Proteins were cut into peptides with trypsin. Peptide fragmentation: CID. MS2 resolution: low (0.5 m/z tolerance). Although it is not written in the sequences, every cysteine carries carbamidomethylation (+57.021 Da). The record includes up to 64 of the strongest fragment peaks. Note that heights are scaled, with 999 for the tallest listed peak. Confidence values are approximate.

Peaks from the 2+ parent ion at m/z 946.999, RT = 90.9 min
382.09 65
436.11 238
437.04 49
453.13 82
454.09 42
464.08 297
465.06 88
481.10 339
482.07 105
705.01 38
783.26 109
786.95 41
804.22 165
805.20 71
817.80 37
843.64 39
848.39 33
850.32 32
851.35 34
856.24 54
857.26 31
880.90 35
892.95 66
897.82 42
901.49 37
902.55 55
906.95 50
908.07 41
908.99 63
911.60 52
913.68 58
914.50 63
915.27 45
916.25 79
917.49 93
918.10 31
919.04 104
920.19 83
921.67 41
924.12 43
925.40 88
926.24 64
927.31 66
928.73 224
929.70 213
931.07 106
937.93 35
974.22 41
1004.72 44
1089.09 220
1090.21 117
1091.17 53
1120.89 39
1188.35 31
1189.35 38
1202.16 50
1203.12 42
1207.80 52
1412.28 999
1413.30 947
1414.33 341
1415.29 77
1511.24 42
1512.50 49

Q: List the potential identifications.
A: GPNLVPLLGIDVWEHAY
ID confidence: 98%

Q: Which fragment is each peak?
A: 705.01 y_5, 919.04 y_7, 1089.09 y_9, 1412.28 y_12, 382.09 b_4, 481.10 b_5, 974.22 b_10, 1188.35 b_12, 464.08 b_5-NH3, 453.13 a_5, 804.22 b_8 or y_6, 465.06 b_5-NH3 iso1, 482.07 b_5 iso1, 1090.21 y_9 iso1, 1413.30 y_12 iso1